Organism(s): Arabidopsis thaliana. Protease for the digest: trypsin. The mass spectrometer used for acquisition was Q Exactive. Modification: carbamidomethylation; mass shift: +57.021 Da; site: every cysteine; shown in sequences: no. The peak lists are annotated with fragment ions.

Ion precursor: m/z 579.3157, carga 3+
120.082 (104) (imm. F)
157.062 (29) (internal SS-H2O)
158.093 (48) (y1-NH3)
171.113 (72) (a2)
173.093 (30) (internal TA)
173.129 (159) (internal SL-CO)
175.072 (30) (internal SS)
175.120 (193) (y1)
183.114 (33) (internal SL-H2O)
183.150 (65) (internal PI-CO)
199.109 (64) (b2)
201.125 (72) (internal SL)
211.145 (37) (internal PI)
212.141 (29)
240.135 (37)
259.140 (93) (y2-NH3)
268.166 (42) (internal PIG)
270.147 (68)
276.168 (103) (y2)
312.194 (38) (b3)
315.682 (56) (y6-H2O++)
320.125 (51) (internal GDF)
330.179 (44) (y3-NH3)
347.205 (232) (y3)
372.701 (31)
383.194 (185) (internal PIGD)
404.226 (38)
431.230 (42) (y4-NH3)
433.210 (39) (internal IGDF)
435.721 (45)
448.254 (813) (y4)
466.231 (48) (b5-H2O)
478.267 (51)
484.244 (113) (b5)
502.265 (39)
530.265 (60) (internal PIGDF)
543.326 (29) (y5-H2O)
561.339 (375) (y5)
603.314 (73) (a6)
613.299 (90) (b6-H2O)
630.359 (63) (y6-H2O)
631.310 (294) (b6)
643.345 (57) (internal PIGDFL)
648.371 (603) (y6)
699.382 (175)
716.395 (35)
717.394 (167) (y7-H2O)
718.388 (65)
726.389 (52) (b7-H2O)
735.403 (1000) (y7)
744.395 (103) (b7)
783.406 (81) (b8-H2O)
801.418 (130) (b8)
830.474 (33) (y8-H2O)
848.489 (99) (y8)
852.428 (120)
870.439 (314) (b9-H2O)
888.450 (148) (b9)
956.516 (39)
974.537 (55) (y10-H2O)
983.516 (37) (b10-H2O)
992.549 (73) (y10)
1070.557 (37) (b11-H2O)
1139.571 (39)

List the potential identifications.
TPIGDFLGSLSSLTATR (prob. 0.99)